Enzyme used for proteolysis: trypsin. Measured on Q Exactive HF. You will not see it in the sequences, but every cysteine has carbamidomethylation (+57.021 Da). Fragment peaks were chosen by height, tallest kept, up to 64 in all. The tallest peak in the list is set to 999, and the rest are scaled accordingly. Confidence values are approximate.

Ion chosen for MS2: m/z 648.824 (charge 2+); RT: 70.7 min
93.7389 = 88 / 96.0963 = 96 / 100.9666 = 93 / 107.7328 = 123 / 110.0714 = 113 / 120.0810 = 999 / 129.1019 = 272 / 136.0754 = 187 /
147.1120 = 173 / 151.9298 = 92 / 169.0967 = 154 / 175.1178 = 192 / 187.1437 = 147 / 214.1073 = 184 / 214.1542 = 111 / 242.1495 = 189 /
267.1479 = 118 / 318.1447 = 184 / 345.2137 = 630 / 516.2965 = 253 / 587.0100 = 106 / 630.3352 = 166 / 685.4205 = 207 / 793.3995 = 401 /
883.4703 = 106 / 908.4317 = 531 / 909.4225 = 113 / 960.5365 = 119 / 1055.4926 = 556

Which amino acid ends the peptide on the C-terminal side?
Arginine, R.

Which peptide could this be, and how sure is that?
GAIFDYNPLMR (0.99)

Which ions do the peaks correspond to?
y1+: 175.12
y4+: 516.30
y5+: 630.34
y6+: 793.40
y7+: 908.43
y8+: 1055.49
b3+: 242.15
a3+: 214.15
immonium F: 120.08
immonium Y: 136.08

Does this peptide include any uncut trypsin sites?
No.

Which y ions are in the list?
y1, y4, y5, y6, y7 and y8.

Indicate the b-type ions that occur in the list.
b3.